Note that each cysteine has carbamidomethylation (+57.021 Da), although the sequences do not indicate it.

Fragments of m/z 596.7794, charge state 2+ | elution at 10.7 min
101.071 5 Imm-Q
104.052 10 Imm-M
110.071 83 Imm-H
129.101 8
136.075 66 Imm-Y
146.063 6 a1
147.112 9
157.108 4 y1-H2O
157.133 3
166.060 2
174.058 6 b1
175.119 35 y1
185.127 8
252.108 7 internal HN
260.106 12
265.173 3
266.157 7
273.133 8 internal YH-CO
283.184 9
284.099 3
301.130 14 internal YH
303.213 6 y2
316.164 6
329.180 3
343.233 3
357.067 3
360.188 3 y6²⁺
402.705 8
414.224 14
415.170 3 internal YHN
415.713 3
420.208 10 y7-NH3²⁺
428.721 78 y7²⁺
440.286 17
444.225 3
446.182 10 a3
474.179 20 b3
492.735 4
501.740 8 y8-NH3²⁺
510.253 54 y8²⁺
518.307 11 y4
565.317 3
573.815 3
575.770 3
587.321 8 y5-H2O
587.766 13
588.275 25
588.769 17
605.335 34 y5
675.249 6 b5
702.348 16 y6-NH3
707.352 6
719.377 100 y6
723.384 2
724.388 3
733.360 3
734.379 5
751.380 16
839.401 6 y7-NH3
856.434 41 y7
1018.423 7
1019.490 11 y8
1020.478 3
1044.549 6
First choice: [+42.0106]-MYHNSSQKR (near certain, 99%)
Modified residues: acetylation on the N-terminus; Precursor mass error: -1.0 ppm; Explained intensity: 73%; Organism: Homo sapiens; Observed mass: 1191.544 Da; Residues the ladder does not order: S6-Q7

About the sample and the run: This sample is of Homo sapiens origin. Sample conditions: extract: whole proteome; method: triplex SILAC (light/medium/heavy), basic reversed-phase fractionation, Q Exactive; silac mix: light lenalidomide 1 uM, medium lenalidomide 10 uM, heavy DMSO; fraction: 12. The proteins were cleaved with trypsin. Fragmentation | HCD.